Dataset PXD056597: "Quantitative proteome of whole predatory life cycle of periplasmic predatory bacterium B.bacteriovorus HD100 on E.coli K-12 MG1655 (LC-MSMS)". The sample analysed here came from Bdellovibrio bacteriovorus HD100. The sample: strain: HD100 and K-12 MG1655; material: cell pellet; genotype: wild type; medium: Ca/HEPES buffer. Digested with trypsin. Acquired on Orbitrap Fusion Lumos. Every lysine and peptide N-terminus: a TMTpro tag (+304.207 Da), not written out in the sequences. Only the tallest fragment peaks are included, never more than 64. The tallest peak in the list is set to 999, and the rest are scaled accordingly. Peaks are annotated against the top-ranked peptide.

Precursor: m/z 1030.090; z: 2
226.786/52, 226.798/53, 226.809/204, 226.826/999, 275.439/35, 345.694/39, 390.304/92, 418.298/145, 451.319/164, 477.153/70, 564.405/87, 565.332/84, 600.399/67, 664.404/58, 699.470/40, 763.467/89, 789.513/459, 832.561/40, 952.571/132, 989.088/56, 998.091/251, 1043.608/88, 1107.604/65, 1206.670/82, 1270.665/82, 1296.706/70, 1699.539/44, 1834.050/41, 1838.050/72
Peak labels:
  451.319 y1 +K
  564.405 y2 +L
  789.513 y4 +PQ
  952.571 y5 +Y
  1296.706 y8 +SEQ
  418.298 b1 +L
  565.332 b2 +M(ox)
  664.404 b3 +V
  763.467 b4 +V
  1107.604 b7 +SEQ
  1270.665 b8 +Y
  600.399 b3-CH4SO
  699.470 b4-CH4SO
  1043.608 b7-CH4SO
  1206.670 b8-CH4SO
  390.304 a1
  998.091 p-CH4SO++
Suggested sequence: LM(ox)VVSEQYPQLK
Reliability: 0.99
Modified residues: oxidation on M2; Chemical formula: C81[13C]14H157N17[15N]4O26S; Calculated monoisotopic mass: 2058.1680 Da; Matched intensity: 55%; Backbone bonds with an ion: 8 of 11; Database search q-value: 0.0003; From protein: Probable lipoprotein (lemA, Q6MNN7); Location: 109-120; Species: Bdellovibrio bacteriovorus; Precursor neutral mass: 2058.165 Da; Order not fixed by the main ion series: S5-Q7, P9-Q10